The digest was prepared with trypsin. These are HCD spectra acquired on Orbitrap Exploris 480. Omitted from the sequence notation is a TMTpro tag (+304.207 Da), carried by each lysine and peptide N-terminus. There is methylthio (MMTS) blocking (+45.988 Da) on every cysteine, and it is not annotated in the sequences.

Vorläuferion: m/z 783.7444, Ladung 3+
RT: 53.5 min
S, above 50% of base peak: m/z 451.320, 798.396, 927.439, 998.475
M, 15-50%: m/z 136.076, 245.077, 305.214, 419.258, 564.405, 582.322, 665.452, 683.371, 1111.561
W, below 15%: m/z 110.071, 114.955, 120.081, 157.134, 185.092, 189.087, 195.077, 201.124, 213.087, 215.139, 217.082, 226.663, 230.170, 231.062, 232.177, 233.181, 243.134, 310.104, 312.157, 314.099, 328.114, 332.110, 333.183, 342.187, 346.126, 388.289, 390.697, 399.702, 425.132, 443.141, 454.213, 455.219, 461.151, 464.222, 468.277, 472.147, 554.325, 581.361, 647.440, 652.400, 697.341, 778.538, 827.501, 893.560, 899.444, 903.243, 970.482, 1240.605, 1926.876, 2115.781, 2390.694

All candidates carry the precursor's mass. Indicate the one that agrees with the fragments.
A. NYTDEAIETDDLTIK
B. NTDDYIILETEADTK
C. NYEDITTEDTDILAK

A, i.e. NYTDEAIETDDLTIK. b and y ions with a match: 13 for A, 2 for B and 3 for C.

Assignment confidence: 99%
Fragment matches:
451.32,y1
564.41,y2
665.45,y3
778.54,y4
893.56,y5
419.26,b1
582.32,b2
683.37,b3
798.40,b4
927.44,b5
998.48,b6
1111.56,b7
1240.61,b8
647.44,y3-H2O
554.33,a2
899.44,a5
970.48,a6
189.09,internal TD-CO
215.14,internal LT
217.08,internal TD
231.06,internal DD
243.13,internal IE
245.08,internal DE
314.10,internal TDD-H2O
328.11,internal TDE-H2O
332.11,internal TDD
346.13,internal TDE
461.15,internal ETDD
136.08,immonium Y
305.21,intact tag